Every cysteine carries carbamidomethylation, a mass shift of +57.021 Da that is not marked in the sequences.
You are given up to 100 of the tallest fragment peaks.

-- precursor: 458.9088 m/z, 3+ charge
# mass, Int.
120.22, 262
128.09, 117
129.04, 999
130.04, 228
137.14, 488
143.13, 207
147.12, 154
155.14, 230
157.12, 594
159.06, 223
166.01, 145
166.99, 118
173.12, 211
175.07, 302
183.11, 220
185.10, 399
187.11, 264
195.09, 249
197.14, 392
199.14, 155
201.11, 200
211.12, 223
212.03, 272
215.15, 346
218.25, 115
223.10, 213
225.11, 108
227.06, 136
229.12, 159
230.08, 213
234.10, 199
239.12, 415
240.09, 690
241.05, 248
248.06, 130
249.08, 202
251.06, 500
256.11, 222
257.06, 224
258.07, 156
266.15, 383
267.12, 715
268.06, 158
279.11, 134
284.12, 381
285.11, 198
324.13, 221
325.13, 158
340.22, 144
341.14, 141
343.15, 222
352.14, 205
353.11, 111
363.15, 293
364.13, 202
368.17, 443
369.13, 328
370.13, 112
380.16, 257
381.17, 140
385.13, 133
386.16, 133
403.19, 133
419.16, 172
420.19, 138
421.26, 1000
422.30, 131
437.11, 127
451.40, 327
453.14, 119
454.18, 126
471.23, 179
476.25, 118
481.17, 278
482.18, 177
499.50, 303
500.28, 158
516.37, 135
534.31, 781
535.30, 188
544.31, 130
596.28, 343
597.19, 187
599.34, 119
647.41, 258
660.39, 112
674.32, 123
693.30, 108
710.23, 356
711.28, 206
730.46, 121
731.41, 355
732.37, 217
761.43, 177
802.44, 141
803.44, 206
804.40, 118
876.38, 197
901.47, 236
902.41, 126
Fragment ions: y1 +K[Label:13C(6)15N(2)] (155.14), y2 +E (284.12), y3 +H (421.26), y4 +L (534.31), y5 +L (647.41), y6 +N (761.43), y7 +D (876.38), b2 +QQ (257.06), b3 +E (386.16), y1-H2O (137.14), b2-H2O (239.12), a2 (229.12), p-H2O^3+ (453.14), y3 iso1 (422.30), y4 iso1 (535.30)
Suggested sequence: QQELDNLLHEK[Label:13C(6)15N(2)] (confidence 0.99)
PTMs: a heavy SILAC label on K11 | Molecular formula: C52[13C]6H95N15[15N]2O21 | Explained intensity: 20% | Cleavages seen: 9 of 10 | Organism: Homo sapiens | Neutral mass: 1373.705 Da

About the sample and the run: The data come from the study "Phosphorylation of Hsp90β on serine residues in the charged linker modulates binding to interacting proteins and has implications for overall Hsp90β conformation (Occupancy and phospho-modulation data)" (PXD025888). The sample was sourced from Homo sapiens. The measurements were made on Orbitrap Fusion. Fragments were measured at unit resolution, so match them within 0.5 m/z.